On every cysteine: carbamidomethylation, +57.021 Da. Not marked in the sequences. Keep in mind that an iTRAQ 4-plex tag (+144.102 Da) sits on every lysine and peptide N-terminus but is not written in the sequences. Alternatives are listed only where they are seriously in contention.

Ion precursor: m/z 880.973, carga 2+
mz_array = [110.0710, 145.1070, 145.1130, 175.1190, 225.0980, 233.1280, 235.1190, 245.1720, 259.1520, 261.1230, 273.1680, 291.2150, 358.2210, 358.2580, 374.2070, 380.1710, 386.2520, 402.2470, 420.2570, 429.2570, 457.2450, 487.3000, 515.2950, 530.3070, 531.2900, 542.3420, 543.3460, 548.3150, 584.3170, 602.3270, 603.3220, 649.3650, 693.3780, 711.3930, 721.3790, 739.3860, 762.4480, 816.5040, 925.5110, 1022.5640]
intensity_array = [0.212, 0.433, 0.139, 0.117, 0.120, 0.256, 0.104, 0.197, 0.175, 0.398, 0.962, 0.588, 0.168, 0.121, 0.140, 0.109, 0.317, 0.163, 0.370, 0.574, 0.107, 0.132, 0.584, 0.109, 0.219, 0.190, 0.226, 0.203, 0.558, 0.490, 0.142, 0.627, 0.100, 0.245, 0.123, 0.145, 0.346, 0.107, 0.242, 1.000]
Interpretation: QIESHPYLTQEK
Confidence: confident, 99%
Calculated mass: 1759.9348 Da | Intensity explained: 78% | Backbone bonds with an ion: 11 of 11 | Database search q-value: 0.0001 | Source protein: Aldo-keto reductase family 1 member B7 (Akr1b7, P21300) | Location: 184-195 | Organism: Mus musculus | Precursor neutral mass: 1759.931 Da | Cleavage: one end was not made by the enzyme
Fragment matches: {"110.0710": "imm(H)", "225.0980": "int(SH)", "233.1280": "int(PY-CO)", "235.1190": "int(HP)", "245.1720": "a1", "261.1230": "int(PY)", "273.1680": "b1", "291.2150": "y1", "358.2580": "a2", "374.2070": "int(PYL)", "386.2520": "b2", "402.2470": "y2-H2O", "420.2570": "y2", "487.3000": "a3", "515.2950": "b3", "530.3070": "y3-H2O", "531.2900": "y3-NH3", "548.3150": "y3", "584.3170": "b4-H2O", "602.3270": "b4", "649.3650": "y4", "711.3930": "a5", "721.3790": "b5-H2O", "739.3860": "b5", "762.4480": "y5", "925.5110": "y6", "1022.5640": "y7"}

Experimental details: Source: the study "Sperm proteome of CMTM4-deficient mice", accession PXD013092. Species: Mus musculus. The digest was prepared with trypsin. Tandem mass spectra were obtained on Q Exactive.